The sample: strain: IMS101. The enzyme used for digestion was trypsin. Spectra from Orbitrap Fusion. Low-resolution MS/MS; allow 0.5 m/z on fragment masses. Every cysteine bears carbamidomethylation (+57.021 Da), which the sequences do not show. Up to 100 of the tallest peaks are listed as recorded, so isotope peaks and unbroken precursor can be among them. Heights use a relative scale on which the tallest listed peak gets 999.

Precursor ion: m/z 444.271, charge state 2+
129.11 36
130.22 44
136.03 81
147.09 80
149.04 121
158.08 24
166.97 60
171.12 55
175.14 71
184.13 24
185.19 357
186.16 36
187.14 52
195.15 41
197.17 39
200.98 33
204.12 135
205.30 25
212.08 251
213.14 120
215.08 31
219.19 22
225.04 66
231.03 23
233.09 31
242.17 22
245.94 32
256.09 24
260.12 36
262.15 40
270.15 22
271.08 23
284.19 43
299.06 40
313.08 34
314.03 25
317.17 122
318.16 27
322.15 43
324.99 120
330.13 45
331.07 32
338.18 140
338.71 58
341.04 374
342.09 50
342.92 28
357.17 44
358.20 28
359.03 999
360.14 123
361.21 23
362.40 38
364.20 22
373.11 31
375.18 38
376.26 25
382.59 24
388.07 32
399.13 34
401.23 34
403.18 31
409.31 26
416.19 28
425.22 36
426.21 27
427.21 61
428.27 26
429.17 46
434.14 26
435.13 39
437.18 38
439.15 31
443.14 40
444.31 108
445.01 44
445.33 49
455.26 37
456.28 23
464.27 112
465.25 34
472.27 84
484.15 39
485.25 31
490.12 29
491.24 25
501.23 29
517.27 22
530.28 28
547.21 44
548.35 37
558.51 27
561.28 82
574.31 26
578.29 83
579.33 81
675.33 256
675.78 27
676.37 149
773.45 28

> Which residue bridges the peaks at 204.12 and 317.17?
The spacing comes out at 113.05. That corresponds to leucine or isoleucine (L/I), residue mass 113.08.

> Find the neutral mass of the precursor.
Neutral mass: 886.527 Da; formula: (m/z − 1.00728) × 2.

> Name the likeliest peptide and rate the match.
VLPNFLGK (confidence 0.99)

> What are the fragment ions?
147.09 = y1, 204.12 = y2, 317.17 = y3, 464.27 = y4, 578.29 = y5, 675.33 = y6, 338.18 = y6++, 213.14 = b2, 129.11 = y1-H2O, 561.28 = y5-NH3, 195.15 = b2-H2O, 185.19 = a2, 465.25 = y4 isotope

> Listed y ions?
y1, y2, y3, y4, y5 and y6.